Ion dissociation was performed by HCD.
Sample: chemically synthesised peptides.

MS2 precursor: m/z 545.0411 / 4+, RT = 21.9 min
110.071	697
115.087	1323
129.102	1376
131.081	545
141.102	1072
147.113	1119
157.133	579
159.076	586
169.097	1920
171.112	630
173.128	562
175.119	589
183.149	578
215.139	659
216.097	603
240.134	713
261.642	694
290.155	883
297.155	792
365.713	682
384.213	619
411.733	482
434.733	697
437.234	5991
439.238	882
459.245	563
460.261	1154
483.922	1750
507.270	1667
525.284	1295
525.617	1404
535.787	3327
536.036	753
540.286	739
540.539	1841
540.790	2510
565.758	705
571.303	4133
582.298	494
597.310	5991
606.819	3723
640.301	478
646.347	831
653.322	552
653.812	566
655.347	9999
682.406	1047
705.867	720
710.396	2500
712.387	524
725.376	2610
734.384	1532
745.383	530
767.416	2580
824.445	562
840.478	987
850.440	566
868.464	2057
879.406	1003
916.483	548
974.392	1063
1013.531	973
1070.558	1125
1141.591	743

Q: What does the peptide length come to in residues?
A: The peptide is 24 residues long.

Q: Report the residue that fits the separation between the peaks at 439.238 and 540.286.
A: The peaks are 101.048 apart, matching threonine (T) with residue mass 101.048.

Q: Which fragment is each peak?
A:
y(1)	147.113
y(7)++	365.713
y(9)	916.483
y(10)	1013.531
y(10)++	507.270
y(11)	1070.558
y(11)++	535.787
y(12)	1141.591
y(12)++	571.303
y(13)++	606.819
y(14)++	655.347
y(14)+++	437.234
y(15)++	705.867
y(16)++	734.384
b(5)	439.238
b(6)	540.286
b(7)	597.310
b(8)	710.396
b(9)	767.416
b(9)++	384.213
b(10)	868.464
b(10)++	434.733
y(1)-H2O	129.102
y(14)-H2O++	646.347
y(16)-H2O++	725.376
b(6)-H2O++	261.642
b(7)-H2O++	290.155
b(10)-H2O	850.440
parent-H2O++++	540.539
parent-NH3++++	540.790
internal TG-CO	131.081
internal PA-CO	141.102
internal TG	159.076
internal PA	169.097
internal GI	171.112
internal PAA	240.134
internal PAAG	297.155

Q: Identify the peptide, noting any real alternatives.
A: RGPGATGIGTPAAGPGEERVGAAK
Reliability: 99%
Next best: none

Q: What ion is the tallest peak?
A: The peak at m/z 655.347 belongs to y(14)++, i.e. the last 14 residues (PAAGPGEERVGAAK), charge 2+.

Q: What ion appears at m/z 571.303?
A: m/z 571.303: y(12)++, the last 12 residues (AGPGEERVGAAK), charge 2+.

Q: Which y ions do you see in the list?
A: y1, y7, y9, y10, y11, y12, y13, y14, y15 and y16.